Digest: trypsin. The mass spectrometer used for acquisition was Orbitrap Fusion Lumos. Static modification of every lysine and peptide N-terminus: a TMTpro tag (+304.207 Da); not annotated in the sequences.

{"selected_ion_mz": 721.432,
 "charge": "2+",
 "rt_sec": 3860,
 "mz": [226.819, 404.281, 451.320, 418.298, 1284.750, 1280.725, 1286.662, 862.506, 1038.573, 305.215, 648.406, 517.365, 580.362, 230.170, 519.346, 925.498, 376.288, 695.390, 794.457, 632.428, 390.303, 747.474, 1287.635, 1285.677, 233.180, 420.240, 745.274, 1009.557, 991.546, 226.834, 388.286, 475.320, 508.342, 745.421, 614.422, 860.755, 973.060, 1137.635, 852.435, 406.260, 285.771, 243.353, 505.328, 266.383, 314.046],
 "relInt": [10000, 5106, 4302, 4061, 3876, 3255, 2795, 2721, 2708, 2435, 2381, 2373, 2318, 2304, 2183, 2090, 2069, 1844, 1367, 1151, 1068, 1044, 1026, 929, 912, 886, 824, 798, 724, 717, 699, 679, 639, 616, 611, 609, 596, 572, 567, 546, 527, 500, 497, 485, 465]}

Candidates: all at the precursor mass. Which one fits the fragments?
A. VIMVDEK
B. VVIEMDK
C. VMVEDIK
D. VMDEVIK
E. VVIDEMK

(A)
Matched b and y ions by option: 12 for A, 4 for B, 4 for C, 4 for D and 4 for E.

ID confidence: confident
Peaks accounted for: 305.215 -> intact tag, 376.288 -> a1, 404.281 -> b1, 451.320 -> y1, 517.365 -> b2, 580.362 -> y2, 648.406 -> b3, 695.390 -> y3, 747.474 -> b4, 794.457 -> y4, 862.506 -> b5, 925.498 -> y5, 991.546 -> b6, 1038.573 -> y6